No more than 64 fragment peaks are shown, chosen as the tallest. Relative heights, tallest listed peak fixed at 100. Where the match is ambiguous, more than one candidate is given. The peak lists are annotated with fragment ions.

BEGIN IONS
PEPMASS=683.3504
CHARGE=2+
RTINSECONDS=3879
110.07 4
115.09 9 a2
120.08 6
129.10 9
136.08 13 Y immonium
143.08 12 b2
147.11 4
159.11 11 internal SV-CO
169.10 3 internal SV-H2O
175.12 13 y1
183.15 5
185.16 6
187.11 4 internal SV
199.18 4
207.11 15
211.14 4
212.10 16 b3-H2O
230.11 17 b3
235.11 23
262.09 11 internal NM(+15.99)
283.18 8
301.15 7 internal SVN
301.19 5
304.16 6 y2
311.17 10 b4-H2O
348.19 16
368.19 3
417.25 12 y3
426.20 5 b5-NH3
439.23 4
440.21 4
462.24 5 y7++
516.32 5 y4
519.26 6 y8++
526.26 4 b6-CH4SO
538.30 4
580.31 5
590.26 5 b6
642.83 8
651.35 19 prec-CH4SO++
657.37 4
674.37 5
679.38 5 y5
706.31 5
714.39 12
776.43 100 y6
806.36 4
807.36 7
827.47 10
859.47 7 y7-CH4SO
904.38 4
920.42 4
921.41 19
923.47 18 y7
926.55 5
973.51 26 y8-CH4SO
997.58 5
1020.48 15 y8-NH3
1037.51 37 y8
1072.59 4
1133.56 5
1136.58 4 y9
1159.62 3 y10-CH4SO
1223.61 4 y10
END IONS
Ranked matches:
- AASVNM(+15.99)PYVIER, 90%
Molecular formula: C59H96N16O19S | Mass error: +7.6 ppm | Share of listed intensity explained: 64% | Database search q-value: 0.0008 | Species: Bacteroides intestinalis | Order not fixed by the main ion series: none

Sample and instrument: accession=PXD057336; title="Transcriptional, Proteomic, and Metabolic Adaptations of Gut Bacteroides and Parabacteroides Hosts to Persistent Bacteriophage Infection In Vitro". Proteolytic enzyme: trypsin. The mass spectrometer used was Orbitrap Exploris 480, with HCD as the fragmentation method.